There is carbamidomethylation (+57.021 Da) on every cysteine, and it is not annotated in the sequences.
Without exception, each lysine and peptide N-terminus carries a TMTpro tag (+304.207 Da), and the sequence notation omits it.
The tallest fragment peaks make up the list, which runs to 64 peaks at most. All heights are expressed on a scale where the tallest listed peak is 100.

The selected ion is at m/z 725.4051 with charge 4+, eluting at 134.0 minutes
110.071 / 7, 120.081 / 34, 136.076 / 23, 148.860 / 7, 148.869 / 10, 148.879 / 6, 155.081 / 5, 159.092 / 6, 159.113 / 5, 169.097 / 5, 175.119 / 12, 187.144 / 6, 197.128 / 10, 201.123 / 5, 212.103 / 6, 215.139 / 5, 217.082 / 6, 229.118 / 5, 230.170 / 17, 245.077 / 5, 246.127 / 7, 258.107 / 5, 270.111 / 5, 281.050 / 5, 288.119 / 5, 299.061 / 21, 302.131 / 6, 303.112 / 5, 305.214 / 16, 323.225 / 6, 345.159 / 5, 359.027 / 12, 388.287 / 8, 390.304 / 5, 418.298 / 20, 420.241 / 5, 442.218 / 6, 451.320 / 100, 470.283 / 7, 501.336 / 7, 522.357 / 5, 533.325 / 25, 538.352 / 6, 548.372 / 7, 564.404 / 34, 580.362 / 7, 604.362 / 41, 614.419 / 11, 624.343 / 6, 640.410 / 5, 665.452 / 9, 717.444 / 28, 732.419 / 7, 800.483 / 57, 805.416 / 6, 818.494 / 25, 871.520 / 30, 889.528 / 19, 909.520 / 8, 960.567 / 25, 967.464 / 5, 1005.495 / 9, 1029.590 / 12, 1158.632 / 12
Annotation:
y1 +K	451.320
y2 +I	564.404
y3 +T	665.452
y5 +DE	909.520
b1 +I	418.298
b2 +N(+0.98)	533.325
b3 +A	604.362
b4 +L	717.444
b5 +T	818.494
b6 +A	889.528
b7 +A	960.567
b5-H2O	800.483
b6-H2O	871.520
b8-H2O	1029.590
b9-H2O	1158.632
a1	390.304
internal LT-CO	187.144
internal LT-H2O	197.128
internal LT	215.139
internal SE	217.082
internal DE	245.077
internal ASE-H2O	270.111
internal ASE	288.119
internal AAC	303.112
internal ACL	345.159
whole tag	305.214
Suggested sequence: IN(+0.98)ALTAASEAACLIVSVDETIK
Confidence: 99%
Not ruled out: nothing close
Modifications: deamidation on N2; Chemical formula: C114[13C]14H218N26[15N]4O42S; Precursor mass error: -0.1 ppm; Intensity explained: 62%; Bond coverage: 11 of 21; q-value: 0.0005; Protein match: T-complex protein 1 subunit eta (Cct7, P80313); Residues: 500-521; Protein's organism: Mus musculus

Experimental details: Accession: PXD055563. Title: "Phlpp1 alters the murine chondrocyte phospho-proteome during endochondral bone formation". Organism(s): Mus musculus. Conditions of this sample: material: chondrocytes; extract: total protein (unenriched); fraction: 07. The peptides result from digestion with trypsin. MS instrument: Orbitrap Fusion Lumos.